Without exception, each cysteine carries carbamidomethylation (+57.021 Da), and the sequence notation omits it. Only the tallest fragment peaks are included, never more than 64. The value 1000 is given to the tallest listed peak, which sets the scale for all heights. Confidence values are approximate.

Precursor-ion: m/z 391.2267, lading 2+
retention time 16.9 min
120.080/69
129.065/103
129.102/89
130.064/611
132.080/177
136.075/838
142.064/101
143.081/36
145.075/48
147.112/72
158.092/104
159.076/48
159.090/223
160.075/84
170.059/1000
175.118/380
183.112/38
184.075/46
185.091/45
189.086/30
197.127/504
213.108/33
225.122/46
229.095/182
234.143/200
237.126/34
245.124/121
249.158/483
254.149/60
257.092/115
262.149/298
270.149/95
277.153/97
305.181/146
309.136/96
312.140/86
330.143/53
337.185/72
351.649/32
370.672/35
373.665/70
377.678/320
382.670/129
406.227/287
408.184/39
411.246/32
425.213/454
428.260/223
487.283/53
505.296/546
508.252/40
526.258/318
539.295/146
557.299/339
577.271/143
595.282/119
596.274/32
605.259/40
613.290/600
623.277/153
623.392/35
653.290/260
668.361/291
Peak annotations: y1-H2O+ (129.102) | imm. Y (136.075) | y1+ (147.112) | y2+ (234.143) | a2+ (249.158) | b2+ (277.153) | y3+ (305.181) | y4+ (406.227) | y5-H2O+ (487.283) | y5+ (505.296) | y6+ (668.361)
Leading candidate: LYVTASK [0.99]
Error: +0.9 ppm
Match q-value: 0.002
Source protein: Cleavage stimulation factor 50 kDa subunit (cpf-1, Q19864)
Taxon: Caenorhabditis elegans
Precursor neutral mass: 780.439 Da
Order not shown by the fragments: none

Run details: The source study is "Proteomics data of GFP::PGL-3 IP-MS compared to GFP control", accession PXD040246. The sample was sourced from Caenorhabditis elegans. Recorded for this sample: material: embryos; treatment: heat stress (26 °C); extract: GFP-Trap immunoprecipitation. Digestion: trypsin. Spectra were recorded on Orbitrap Exploris 480 using HCD fragmentation.